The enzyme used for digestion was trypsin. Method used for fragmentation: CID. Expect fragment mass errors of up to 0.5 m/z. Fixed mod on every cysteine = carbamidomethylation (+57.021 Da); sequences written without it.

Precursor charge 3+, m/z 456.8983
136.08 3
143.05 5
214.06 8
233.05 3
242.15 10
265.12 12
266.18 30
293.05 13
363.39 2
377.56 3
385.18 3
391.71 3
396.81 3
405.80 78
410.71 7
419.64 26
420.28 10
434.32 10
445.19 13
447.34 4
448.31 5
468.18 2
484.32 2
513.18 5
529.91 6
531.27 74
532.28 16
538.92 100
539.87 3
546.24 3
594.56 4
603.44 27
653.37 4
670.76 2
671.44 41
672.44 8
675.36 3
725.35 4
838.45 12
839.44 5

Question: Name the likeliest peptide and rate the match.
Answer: YEFRELPGTEK (0.99)

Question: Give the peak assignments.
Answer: [(434.32, "y4"), (531.27, "y5"), (266.18, "y5^2"), (538.92, "y9^2"), (293.05, "b2"), (725.35, "b5"), (363.39, "b5^2"), (838.45, "b6"), (419.64, "b6^2"), (468.18, "b7^2"), (265.12, "a2"), (532.28, "y5+i"), (839.44, "b6+i")]

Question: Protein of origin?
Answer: Glutamate synthase [NADPH] small chain (gltB, O34399), residues 398 to 408.

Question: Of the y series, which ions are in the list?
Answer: y4, y5 and y9.

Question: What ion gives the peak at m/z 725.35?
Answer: Assignment for m/z 725.35: b5, i.e. the first 5 residues (YEFRE), charge 1+.